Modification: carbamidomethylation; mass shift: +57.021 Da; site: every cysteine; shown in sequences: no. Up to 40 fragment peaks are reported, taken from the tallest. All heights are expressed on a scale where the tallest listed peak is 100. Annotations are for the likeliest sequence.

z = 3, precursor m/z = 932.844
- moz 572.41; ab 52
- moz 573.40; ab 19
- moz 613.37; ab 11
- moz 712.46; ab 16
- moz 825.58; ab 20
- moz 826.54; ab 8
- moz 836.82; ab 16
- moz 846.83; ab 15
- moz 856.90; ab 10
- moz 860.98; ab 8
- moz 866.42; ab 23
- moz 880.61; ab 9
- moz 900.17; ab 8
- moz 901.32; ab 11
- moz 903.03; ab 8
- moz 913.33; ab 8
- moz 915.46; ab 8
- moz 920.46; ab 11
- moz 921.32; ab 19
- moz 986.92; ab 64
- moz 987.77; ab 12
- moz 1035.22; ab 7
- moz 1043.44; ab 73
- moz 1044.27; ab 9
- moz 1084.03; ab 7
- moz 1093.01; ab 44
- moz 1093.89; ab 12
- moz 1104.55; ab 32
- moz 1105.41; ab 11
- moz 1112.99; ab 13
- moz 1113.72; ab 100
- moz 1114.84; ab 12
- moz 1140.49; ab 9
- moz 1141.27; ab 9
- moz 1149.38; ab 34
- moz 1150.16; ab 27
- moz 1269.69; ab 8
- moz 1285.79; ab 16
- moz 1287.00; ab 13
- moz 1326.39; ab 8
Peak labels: 572.41 -> y5, 836.82 -> y14^2+, 986.92 -> y17^2+, 1043.44 -> y18^2+, 1093.01 -> y19^2+, 1149.38 -> y20^2+, 866.42 -> y23^3+, 613.37 -> b6, 712.46 -> b7, 825.58 -> b8, 913.33 -> b17^2+, 1112.99 -> b20^2+, 846.83 -> b23^3+, 1104.55 -> b20-18^2+ or b20-17^2+, 573.40 -> y5 M+1, 826.54 -> b8 M+1
Rank 1: AENGKLVIN[Deamidated]GKPITIFQERDPTNIK (confidence 40%); alternatively AENGKLVINGKPITIFQ[Deamidated]ERDPTNIK (confidence 25%); alternatively AENGKLVINGKPITIFQERDPTN[Deamidated]IK (confidence 15%)

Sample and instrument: The sample material stems from Mus musculus. The peptides result from digestion with trypsin. The mass spectrometer used was LTQ Orbitrap Elite, with CID as the fragmentation method. Fragment masses are of low resolution, good to about 0.5 m/z.